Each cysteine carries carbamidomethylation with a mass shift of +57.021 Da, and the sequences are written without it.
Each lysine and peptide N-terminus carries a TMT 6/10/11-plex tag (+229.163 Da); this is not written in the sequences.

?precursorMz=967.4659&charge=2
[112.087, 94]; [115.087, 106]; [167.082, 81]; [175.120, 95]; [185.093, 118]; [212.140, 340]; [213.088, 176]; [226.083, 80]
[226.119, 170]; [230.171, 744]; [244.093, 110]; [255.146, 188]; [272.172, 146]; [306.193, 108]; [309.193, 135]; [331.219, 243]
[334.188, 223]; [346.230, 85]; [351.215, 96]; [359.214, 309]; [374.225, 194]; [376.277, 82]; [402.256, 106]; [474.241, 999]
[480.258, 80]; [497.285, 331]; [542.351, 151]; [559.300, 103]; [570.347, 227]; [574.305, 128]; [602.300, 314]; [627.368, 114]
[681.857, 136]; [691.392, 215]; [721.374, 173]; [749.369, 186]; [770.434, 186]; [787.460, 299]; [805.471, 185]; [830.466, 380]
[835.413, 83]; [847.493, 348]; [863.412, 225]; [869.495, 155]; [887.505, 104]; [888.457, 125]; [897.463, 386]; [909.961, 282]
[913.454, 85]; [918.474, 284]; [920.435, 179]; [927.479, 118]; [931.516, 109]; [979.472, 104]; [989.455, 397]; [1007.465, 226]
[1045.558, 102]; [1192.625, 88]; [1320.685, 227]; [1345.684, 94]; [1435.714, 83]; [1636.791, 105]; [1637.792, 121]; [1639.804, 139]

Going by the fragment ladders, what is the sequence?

The neutral mass of the precursor (m/z 967.4659, 2+) is 1932.917 Da.

y series, C-terminal residue first, counted from water plus a proton (19.018):
y1 175.120: +156.102 = R
y2 272.172: +97.052 = P
y4 497.285: +225.113 = a gap (could be P + Q, in either order)
y 847.493: +350.208 = unidentified residues
Remainder from the last y ion to MH+: 1086.43 = unidentified residues

b series, read from the N-terminus, beginning at a proton (1.007):
b1 359.214: +358.207 = E with the terminal +229.16
b2 474.241: +115.027 = D
b3 602.300: +128.059 = Q
b4 749.369: +147.069 = F
b5 863.412: +114.043 = N
b6 920.435: +57.023 = G

b 920.435 plus y 847.493 differs from the neutral mass plus two protons by 167.00 = S(+79.97)

These steps get as far as EDQFNGS(+79.97)(350.208 Da)(225.113 Da)PR, leaving the gaps open.

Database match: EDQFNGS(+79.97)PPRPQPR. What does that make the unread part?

Gap 350.208 -> PPR (350.207)
Gap 225.113 -> PQ (225.111)
The whole peptide comes to 1932.905 Da, against 1932.917 measured.

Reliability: 99%
Interpreted peaks: y1 at 175.120; y2 at 272.172; y4 at 497.285; y7 at 847.493; b1 at 359.214; b2 at 474.241; b3 at 602.300; b4 at 749.369; b5 at 863.412; b6 at 920.435; y2-NH3 at 255.146; y4-NH3 at 480.258; y7-NH3 at 830.466; y12-H3PO4 2+ at 681.857; b7-H3PO4 at 989.455; a1 at 331.219; a3 at 574.305; a4 at 721.374; a5 at 835.413; precursor-H3PO4 2+ at 918.474; int(PQ) at 226.119; int(DQ) at 244.093; int(PPR) at 351.215; immonium R-NH3 at 112.087; tag ion at 230.171